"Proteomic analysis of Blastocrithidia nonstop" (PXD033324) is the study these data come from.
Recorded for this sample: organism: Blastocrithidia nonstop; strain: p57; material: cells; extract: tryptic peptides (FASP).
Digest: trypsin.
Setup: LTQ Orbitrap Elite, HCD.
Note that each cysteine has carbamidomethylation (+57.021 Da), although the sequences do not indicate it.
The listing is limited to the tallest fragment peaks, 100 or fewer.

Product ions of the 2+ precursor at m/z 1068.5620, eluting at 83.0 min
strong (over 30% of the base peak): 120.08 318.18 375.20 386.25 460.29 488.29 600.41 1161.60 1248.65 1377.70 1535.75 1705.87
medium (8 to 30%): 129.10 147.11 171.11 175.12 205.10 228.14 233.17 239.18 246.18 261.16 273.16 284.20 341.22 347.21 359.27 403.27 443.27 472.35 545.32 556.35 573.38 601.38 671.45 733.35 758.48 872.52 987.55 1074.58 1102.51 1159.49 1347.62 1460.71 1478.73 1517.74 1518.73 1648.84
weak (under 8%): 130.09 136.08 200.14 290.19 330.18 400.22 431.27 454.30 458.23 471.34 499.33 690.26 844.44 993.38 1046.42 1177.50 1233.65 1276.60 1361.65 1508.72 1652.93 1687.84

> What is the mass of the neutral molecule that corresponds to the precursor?
Mass (neutral) 2135.109 Da, computed as (m/z − 1.00728) × 2.

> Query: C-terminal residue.
K (lysine).

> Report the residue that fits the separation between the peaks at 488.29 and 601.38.
gap=113.09; residue=leucine or isoleucine (L/I); residue mass=113.08

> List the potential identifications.
IGFLGLGTESSSDNSAGAIIVK (near certain)

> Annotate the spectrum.
Imm-F = 120.08, y1-H2O = 129.10, y1-NH3 = 130.09, y1 = 147.11, b2 = 171.11, int(GF) = 205.10, int(GLG) = 228.14, int(FL-CO) = 233.17, y2 = 246.18, int(FL) = 261.16, int(LGL) = 284.20, a3 = 290.19, b3 = 318.18, int(LGLG) = 341.22, y3 = 359.27, int(GFLG) = 375.20, a4 = 403.27, b4 = 431.27, a5 = 460.29, y4 = 472.35, b5 = 488.29, a6 = 573.38, y6 = 600.41, b6 = 601.38, y7 = 671.45, y8 = 758.48, y18-H2O 2+ = 844.44, y9 = 872.52, y10 = 987.55, y11 = 1074.58, y12 = 1161.60, y13 = 1248.65, y14 = 1377.70, y15-H2O = 1460.71, y15 = 1478.73, y16-H2O = 1517.74, b16-H2O = 1518.73, y16 = 1535.75, y17 = 1648.84, y18-H2O = 1687.84, y18 = 1705.87

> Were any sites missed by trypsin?
No, none.